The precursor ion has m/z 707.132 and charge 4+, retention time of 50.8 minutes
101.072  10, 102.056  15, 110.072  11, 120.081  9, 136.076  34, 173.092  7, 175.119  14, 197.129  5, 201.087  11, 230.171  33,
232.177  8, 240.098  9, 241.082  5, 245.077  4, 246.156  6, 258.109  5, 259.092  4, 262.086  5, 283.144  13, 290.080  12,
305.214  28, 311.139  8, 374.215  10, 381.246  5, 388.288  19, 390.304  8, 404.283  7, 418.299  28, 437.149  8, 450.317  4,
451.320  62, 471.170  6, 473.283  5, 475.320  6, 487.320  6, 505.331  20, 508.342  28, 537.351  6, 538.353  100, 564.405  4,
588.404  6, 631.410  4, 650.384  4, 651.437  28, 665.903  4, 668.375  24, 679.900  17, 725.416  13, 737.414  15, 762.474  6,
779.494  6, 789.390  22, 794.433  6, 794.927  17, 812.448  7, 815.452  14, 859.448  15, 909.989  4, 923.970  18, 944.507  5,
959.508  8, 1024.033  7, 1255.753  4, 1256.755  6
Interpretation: (+304.21)-ISYGSNK(+304.21)DDEEAEQLSK(+304.21), confident
Chemical formula: C103[13C]21H200N24[15N]6O43 | Monoisotopic mass: 2824.4912 Da | Explained intensity: 60% | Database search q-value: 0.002 | Neutral mass: 2824.499 Da | Cleavage: one end was not made by the enzyme
Annotation: 101.072 imm Q | 102.056 imm E | 136.076 imm Y | 173.092 int(EA-CO) | 201.087 int(EA) | 240.098 int(EQ-H2O) | 241.082 int(EE-H2O) | 245.077 int(DE) | 258.109 int(EQ) | 259.092 int(EE) | 305.214 cleaved tag | 381.246 y(4)-H2O 2+ | 390.304 a(1) | 418.299 b(1) | 451.320 y(1) | 487.320 b(2)-H2O | 505.331 b(2) | 538.353 y(2) | 650.384 b(3)-H2O | 651.437 y(3) | 679.900 b(7) 2+ | 725.416 b(4) | 737.414 b(8) 2+ | 762.474 y(4)-NH3 | 779.494 y(4) | 794.433 b(5)-H2O | 794.927 b(9) 2+ | 812.448 b(5) | 859.448 b(10) 2+ | 923.970 b(11) 2+

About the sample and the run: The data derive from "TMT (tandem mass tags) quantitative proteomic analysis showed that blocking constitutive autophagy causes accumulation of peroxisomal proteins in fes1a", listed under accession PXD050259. The sample was sourced from Arabidopsis thaliana. Digested with trypsin. Fragmentation: HCD; instrument: Q Exactive HF.